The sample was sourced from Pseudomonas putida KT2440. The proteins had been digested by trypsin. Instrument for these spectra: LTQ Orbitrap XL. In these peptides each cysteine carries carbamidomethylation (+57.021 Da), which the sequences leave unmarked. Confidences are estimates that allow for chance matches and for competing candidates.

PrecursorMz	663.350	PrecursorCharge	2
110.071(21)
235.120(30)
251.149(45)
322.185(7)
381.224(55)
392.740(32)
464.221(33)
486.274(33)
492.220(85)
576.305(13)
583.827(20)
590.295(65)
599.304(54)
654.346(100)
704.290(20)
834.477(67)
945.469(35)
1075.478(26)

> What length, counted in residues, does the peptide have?
11 residues in total.

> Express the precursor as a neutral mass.
Take the m/z, subtract 1.00728, multiply what remains by 2, and you get 1324.685 Da.

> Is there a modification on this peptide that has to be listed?
Yes; cyclisation to pyroglutamate on the N-terminus.

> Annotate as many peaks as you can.
381.224 [y3 +PHK] | 834.477 [y7] | 486.274 [y8++ +H] | 492.220 [b4] | 704.290 [b6 +PD] | 945.469 [b8 +LK] | 590.295 [b10++ +PH] | 464.221 [a4] | 654.346 [precursor-H2O++] | 235.120 [int(HP)] | 110.071 [imm(H)]

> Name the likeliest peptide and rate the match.
[Gln->pyro-Glu]-QKDHPDLKPHK
Match confidence: confident, 98%
Alternatives: none found